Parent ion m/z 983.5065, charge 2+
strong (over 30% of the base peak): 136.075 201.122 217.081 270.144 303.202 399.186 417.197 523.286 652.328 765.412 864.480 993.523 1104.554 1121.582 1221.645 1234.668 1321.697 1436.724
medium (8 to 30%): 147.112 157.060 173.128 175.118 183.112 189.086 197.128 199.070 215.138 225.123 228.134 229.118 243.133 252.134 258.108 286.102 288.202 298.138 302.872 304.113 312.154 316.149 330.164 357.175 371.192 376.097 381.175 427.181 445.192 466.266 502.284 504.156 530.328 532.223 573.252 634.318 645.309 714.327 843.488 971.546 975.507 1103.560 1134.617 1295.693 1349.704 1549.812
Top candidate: LSSELN(+0.98)SLQEVLEGYKR (prob. 99%)
Formula: C85H140N22O31; Mass error: -3.6 ppm; Explained intensity: 77%; Bond coverage: 13 of 16; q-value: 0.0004; Neutral mass: 1964.998 Da; Residues the ladder does not order: L1-S2, S3-E4, Y15-K16
Annotation:
175.118  y1
466.266  y3
523.286  y4
652.328  y5
765.412  y6
864.480  y7
993.523  y8
1121.582  y9
1234.668  y10
1321.697  y11
1436.724  y12
1549.812  y13
201.122  b2
417.197  b4
645.309  b6
634.318  y5-H2O
975.507  y8-H2O
1103.560  y9-H2O
1104.554  y9-NH3
183.112  b2-H2O
270.144  b3-H2O
399.186  b4-H2O
714.327  b7-H2O
173.128  a2
189.086  internal-SE-CO
199.070  internal-SE-H2O
215.138  internal-EL-CO
217.081  internal-SE
225.123  internal-EL-H2O
229.118  internal-LN(+0.98)
243.133  internal-EL
258.108  internal-QE
286.102  internal-SSE-H2O
298.138  internal-LN(+0.98)S-H2O
304.113  internal-SSE
312.154  internal-SEL-H2O
316.149  internal-LN(+0.98)S
330.164  internal-SEL
357.175  internal-QEV
371.192  internal-LQE
445.192  internal-SELN(+0.98)
136.075  immonium Y

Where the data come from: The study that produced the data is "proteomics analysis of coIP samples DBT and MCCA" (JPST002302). The sample analysed here came from Mus musculus. Recorded for this sample: genotype: wild type; treatment: anti-MCCA antibody pull-down. Digest: trypsin. Precursors were fragmented using HCD; instrument: Q Exactive.